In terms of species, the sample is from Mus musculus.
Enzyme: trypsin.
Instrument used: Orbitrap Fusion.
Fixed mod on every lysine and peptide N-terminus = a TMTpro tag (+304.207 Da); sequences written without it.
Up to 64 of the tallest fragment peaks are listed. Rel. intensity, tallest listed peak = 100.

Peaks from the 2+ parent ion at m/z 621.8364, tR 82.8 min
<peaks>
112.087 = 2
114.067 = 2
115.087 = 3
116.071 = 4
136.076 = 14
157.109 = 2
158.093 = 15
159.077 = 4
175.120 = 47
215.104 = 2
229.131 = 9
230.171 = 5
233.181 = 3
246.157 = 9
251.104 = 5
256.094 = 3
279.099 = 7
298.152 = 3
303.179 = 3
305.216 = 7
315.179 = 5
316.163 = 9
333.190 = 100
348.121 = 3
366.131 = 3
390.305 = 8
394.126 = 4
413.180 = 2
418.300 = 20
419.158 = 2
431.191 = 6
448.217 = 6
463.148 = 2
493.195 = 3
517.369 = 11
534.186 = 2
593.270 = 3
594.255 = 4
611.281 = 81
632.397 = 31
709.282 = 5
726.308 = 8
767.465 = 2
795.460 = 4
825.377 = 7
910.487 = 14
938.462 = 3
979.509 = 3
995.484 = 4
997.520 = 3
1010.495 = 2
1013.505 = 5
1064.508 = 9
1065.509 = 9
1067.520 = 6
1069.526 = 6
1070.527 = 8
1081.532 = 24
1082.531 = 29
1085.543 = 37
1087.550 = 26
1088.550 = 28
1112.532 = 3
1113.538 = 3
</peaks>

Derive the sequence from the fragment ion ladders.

Since the precursor at m/z 621.8364 has charge 2+, its neutral mass is 1241.658 Da.

In the y series, reading runs from the C-terminus and begins at water plus a proton (19.018):
y1 175.120: +156.102 = R
y2 246.157: +71.037 = A
y3 333.190: +87.033 = S
y4 448.217: +115.027 = D
y5 611.281: +163.064 = Y
y6 726.308: +115.027 = D
y7 825.377: +99.069 = V
Taking the last y ion from MH+ leaves 417.29 = L/I with the terminal +304.21

The b series goes from the N-terminus, and its starting value is a proton (1.007):
b1 418.300: +417.293 = L/I with the terminal +304.21
b2 517.369: +99.069 = V
b3 632.397: +115.028 = D
b4 795.460: +163.063 = Y
b5 910.487: +115.027 = D
b6 997.520: +87.033 = S
Remaining mass between the last b ion and MH+ - H2O: 227.13 = a gap consistent with A + R, or L/I + N, or Q + V

The matched peptide is LVDYDSAR, calculated mass 1241.658 Da. The masses do not tell L from I, so that choice is not read from the ladders.

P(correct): 99%
What each peak is: [(112.087, "R-NH3 immonium"), (136.076, "Y immonium"), (157.109, "y_1-H2O"), (158.093, "y_1-NH3"), (159.077, "int SA"), (175.120, "y_1"), (215.104, "int VD"), (229.131, "y_2-NH3"), (246.157, "y_2"), (251.104, "int DY-CO"), (279.099, "int DY"), (305.216, "intact tag"), (315.179, "y_3-H2O"), (316.163, "y_3-NH3"), (333.190, "y_3"), (348.121, "int YDS-H2O"), (366.131, "int YDS"), (390.305, "a_1"), (394.126, "int DYD"), (418.300, "b_1"), (431.191, "y_4-NH3"), (448.217, "y_4"), (493.195, "int VDYD"), (517.369, "b_2"), (593.270, "y_5-H2O"), (594.255, "y_5-NH3"), (611.281, "y_5"), (632.397, "b_3"), (709.282, "y_6-NH3"), (726.308, "y_6"), (767.465, "a_4"), (795.460, "b_4"), (825.377, "y_7"), (910.487, "b_5"), (979.509, "b_6-H2O"), (997.520, "b_6")]